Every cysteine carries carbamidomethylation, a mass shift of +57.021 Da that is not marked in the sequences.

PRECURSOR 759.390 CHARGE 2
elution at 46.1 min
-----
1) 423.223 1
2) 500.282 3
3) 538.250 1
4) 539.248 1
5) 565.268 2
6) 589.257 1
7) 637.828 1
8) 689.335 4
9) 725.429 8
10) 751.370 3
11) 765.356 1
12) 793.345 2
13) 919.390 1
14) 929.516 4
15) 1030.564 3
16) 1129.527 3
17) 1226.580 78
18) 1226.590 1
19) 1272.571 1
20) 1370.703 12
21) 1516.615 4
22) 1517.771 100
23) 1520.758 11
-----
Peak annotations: y4 = 500.28, y6 +PK = 725.43, y8 +GF = 929.52, y9 +T = 1030.56, y12 +PDQ = 1370.70, b5 = 589.26, b7 +GF = 793.35, a7 = 765.36, parent = 1517.77
Call: FPDQTGFPKPIDR
Assignment confidence: highly likely, 90%
Competing matches: none close
PTMs: none | Chemical formula: C70H104N18O20 | Share of listed intensity explained: 54% | Backbone bonds with an ion: 5 of 12 | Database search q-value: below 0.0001 | Source protein: Versican core protein (vcanb, A0ABM3CH16) | Protein positions: 336-348

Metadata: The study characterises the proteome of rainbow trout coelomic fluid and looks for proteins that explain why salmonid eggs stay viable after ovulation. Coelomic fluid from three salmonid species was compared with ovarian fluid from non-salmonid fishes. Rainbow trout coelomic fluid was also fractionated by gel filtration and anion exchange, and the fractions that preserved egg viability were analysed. Cleavage enzyme: trypsin. Spectrometer: timsTOF Pro.